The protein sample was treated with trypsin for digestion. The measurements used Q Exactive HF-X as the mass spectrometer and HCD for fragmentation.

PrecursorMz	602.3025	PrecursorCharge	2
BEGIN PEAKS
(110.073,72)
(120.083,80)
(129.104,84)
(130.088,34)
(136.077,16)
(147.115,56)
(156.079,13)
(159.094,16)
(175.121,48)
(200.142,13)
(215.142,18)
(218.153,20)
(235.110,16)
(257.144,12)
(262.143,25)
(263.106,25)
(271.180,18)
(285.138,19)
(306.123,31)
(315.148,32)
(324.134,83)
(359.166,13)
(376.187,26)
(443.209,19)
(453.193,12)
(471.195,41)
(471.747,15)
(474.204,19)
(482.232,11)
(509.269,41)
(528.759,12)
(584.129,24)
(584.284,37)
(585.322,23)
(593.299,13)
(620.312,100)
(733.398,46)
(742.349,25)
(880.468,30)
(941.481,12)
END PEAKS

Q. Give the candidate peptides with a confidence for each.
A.
* ADHFLPFNDK | very strong, 99%

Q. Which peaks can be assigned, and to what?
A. 620.312 (y5+); 129.104 (y1-H2O+); 324.134 (b3+); 120.083 (imm F); 110.073 (imm H); 147.115 (y1+); 733.398 (y6+); 509.269 (y8++); 584.284 (b5+); 130.088 (y1-NH3+); 306.123 (b3-H2O+); 880.468 (y7+); 376.187 (y3+); 262.143 (y2+); 285.138 (internal HF); 474.204 (internal PFND); 593.299 (parent-H2O++); 257.144 (internal HF-CO); 453.193 (b4-H2O+)

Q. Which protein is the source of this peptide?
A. RNA-binding protein (KII88_07650, A0AB35G144, Leuconostoc gelidum), residues 237 to 246 (other genes whose proteins hold it: 2).

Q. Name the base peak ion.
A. The signal at m/z 620.312 is annotated y5+: the last 5 residues (PFNDK), charge 1+.

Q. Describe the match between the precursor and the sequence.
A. Using the theoretical m/z of 602.2933, one obtains an error of +15.3 ppm.